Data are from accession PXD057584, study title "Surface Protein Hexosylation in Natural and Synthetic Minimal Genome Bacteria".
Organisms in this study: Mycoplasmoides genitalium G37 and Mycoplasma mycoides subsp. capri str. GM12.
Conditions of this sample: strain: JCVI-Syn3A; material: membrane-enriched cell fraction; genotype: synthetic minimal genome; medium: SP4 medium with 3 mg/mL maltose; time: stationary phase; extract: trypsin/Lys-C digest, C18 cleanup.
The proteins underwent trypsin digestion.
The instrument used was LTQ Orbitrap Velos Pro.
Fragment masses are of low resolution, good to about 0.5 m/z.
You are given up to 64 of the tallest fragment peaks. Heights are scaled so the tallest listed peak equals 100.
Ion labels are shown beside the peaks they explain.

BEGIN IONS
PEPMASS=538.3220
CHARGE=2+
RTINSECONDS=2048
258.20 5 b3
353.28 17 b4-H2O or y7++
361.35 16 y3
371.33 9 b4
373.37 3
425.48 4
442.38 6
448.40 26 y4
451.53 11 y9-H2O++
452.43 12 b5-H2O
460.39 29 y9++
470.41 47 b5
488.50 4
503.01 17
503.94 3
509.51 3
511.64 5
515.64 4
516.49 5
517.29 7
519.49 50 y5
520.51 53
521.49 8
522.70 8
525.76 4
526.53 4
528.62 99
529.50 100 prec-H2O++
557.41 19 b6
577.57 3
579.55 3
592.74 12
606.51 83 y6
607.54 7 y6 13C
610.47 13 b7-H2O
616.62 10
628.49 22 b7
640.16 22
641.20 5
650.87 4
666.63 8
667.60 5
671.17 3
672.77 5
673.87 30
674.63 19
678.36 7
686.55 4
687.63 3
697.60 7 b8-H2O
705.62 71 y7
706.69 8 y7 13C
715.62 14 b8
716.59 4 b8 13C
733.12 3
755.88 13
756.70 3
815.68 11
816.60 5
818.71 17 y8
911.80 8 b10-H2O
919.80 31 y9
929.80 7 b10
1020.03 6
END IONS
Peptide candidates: {"GVTLVSASTLK": "secure, 99%"}
Backbone bonds with an ion: 8 of 10; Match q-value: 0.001